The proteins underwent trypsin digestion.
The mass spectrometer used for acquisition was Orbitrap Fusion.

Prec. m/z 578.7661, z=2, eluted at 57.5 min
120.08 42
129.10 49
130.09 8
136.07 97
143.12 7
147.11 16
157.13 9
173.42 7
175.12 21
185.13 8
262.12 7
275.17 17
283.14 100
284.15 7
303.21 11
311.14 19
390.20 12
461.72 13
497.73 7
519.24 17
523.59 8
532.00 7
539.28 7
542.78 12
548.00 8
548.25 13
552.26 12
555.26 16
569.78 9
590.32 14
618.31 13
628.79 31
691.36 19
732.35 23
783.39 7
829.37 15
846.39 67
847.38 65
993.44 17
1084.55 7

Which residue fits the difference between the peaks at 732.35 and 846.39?
Here the gap is 114.04, a match for asparagine (N) with its residue mass of 114.04.

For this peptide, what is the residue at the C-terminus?
It is lysine (K).

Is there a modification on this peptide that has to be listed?
The answer is no.

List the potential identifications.
YFNNVEDGAK, probability 99%

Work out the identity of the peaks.
imm(F) 120.08, y1-H2O 129.10, y1-NH3 130.09, imm(Y) 136.07, y1 147.11, internal FN 262.12, y3 275.17, a2 283.14, b2 311.14, y4 390.20, y5 519.24, y6 618.31, y7 732.35, y8-NH3 829.37, y8 846.39, y9 993.44

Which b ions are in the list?
b2.

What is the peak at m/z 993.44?
m/z 993.44 is due to y9, that is, the last 9 residues (FNNVEDGAK), charge 1+.

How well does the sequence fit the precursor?
We calculate m/z 578.7671, so the error is -1.7 ppm.

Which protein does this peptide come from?
Glucan-binding YG repeat protein (ABID13_002364, A0ABV2FXG7, Enterocloster citroniae), residues 295 to 304.